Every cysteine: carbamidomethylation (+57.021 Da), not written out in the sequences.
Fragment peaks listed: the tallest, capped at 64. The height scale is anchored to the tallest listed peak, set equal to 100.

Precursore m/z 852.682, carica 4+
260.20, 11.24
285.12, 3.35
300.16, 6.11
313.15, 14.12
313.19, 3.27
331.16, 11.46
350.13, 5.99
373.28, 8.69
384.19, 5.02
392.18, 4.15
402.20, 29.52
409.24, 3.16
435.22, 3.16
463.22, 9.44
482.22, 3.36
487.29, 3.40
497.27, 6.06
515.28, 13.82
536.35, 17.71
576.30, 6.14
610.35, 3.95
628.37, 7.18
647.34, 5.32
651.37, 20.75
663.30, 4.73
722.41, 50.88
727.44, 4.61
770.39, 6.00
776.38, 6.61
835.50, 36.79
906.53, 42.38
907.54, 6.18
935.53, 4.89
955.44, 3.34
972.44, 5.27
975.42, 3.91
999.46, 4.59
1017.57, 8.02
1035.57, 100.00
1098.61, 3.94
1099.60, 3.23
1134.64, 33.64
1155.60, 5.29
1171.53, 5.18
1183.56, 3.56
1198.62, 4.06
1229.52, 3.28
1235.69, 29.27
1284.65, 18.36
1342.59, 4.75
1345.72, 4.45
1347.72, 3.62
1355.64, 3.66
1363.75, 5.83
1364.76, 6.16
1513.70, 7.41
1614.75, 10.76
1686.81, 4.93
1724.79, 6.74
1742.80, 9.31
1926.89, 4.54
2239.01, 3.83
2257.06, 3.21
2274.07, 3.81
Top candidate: TTQAILVAHYGENN[Deamidated]TAGNSTQTVEALADYLIK, very low; TTQAILVAHYGENNTAGN[Deamidated]STQTVEALADYLIK, very low; TTQAILVAHYGEN[Deamidated]NTAGNSTQTVEALADYLIK, very low
The fragments leave the site open.
Protein's organism: Sordaria macrospora
Assigned peaks under the best match:
* 1035.57 = y9+
* 722.41 = y6+
* 906.53 = y8+
* 835.50 = y7+
* 1134.64 = y10+
* 402.20 = b4+
* 1235.69 = y11+
* 651.37 = y5+
* 1284.65 = b12+
* 536.35 = y4+
* 313.15 = b3-H2O+
* 515.28 = b5+
* 331.16 = b3+
* 260.20 = y2+
* 1614.75 = b15+
* 463.22 = internal LADY
* 373.28 = y3+
* 1017.57 = y9-H2O+
* 628.37 = b6+
* 907.54 = a9+
* 1364.76 = y12+ 13C
* 300.16 = internal VEA
* 497.27 = b5-H2O+
* 350.13 = internal YGE
* 1363.75 = y12+
* 1155.60 = b11+
* 384.19 = b4-H2O+
* 935.53 = b9+
* 727.44 = b7+
* 1926.89 = b19-NH3+
* 1345.72 = y12-H2O+
* 392.18 = internal DYL
* 610.35 = b6-H2O+
* 1098.61 = b10+
* 2274.07 = b22+
* 487.29 = a5+
* 313.19 = internal QAI
* 2257.06 = b22-NH3+
* 409.24 = y7-H2O++

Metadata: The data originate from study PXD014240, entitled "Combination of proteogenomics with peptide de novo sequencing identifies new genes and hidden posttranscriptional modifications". Sampled organism(s): Sordaria macrospora. Sample conditions: strain: R19027 (wild type); genotype: wild type; genome: PRJNA391581; material: mycelium; time: 7 days; medium: BMM liquid medium; method: trypsin digestion, pH 8. Cleaved with trypsin.